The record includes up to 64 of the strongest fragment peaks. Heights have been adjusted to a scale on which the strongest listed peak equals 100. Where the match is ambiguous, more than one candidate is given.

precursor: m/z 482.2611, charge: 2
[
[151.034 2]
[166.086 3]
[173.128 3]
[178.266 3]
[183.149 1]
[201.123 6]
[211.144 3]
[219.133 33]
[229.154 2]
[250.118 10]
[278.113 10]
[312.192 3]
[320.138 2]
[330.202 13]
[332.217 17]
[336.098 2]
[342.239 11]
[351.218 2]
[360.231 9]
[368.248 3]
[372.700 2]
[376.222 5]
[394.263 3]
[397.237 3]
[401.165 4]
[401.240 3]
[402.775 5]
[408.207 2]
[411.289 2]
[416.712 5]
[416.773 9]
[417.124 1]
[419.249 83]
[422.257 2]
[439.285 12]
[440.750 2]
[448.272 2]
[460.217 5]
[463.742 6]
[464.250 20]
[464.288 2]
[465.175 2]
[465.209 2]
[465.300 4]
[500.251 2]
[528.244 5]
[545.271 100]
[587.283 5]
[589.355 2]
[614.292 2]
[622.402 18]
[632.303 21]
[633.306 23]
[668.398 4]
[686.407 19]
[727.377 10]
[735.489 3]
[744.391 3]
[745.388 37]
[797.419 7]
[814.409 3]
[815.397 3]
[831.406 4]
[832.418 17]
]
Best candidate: NYPGLSISL
Confidence: 0.99
Lower-ranked matches: n/a
Elemental formula: C44H70N10O14; Calculated monoisotopic mass: 962.5073 Da; Precursor error: +0.4 ppm; Cleavages seen: 6 of 8; Protein match: Delta(3,5)-Delta(2,4)-dienoyl-CoA isomerase, mitochondrial (ECH1, Q13011); Protein's organism: Homo sapiens; Order taken from the database: N1-Y2, G4-L5
Interpreted peaks: 219.133 is y2, 332.217 is y3, 419.249 is y4, 589.355 is y6, 686.407 is y7, 278.113 is b2, 545.271 is b5, 632.303 is b6, 745.388 is b7, 832.418 is b8, 201.123 is y2-H2O, 401.240 is y4-H2O, 668.398 is y7-H2O, 528.244 is b5-NH3, 614.292 is b6-H2O, 727.377 is b7-H2O, 814.409 is b8-H2O, 815.397 is b8-NH3, 250.118 is a2
Another precursor seems to contribute: AFPPSSPLF, 2+, precursor 481.75. Ions: 166.086 is y1, 376.222 is y3, 500.251 is b5, 587.283 is b6, 744.391 is y7, 797.419 is b8

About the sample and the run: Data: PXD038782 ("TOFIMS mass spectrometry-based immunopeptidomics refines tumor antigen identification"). Material from Homo sapiens was analysed. The study implements ion mobility timsTOF mass spectrometry for immunopeptidomics of HLA-presented peptides and compares it with orbitrap-based immunopeptidomics on benign and malignant primary samples of solid tissue and hematological origin. Benign tissue immunopeptidomes were used to build reference databases and to identify tumor antigens. These peptides were analyzed without prior protease digestion. The experiment used CID for fragmentation.